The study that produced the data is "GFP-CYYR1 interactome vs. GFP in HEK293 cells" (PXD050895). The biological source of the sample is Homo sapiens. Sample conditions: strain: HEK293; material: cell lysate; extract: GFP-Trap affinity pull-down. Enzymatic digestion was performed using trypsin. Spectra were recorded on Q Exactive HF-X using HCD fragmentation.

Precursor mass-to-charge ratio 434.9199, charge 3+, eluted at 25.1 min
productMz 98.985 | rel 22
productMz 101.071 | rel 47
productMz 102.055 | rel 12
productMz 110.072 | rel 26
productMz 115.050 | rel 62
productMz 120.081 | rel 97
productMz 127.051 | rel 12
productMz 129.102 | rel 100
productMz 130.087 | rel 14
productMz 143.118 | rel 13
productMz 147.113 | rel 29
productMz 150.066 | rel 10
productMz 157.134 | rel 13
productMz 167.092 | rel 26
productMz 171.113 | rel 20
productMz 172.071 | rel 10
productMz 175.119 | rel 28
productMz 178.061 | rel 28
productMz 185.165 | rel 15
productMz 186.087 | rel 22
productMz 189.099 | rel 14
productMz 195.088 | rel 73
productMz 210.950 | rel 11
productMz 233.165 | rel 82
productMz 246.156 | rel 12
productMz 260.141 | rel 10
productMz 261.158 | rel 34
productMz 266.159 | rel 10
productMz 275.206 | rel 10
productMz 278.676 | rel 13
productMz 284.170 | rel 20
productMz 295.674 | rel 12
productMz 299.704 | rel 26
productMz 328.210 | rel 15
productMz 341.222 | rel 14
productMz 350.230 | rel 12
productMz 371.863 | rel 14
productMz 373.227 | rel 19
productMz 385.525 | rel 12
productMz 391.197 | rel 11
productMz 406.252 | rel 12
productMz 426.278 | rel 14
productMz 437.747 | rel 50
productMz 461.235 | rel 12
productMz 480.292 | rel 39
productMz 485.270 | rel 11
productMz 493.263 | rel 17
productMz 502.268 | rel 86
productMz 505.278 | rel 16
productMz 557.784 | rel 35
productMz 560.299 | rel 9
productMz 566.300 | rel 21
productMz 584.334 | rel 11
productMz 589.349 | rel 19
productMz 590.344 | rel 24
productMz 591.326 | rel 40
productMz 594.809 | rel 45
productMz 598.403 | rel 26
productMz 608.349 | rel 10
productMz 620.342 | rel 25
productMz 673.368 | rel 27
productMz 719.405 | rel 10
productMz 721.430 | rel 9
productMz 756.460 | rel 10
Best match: VKQEVVDVMKK 90%
Mass error: +0.1 ppm; Protein: Golgin subfamily A member 4 (GOLGA4, Q13439)
Labelled peaks: y1 (147.113), y2 (275.206), y3 (406.252), y5 (620.342), y6 (719.405), b4 (485.270), b5 (584.334), y1-H2O (129.102), y1-NH3 (130.087), imm(Q) (101.071), imm(E) (102.055)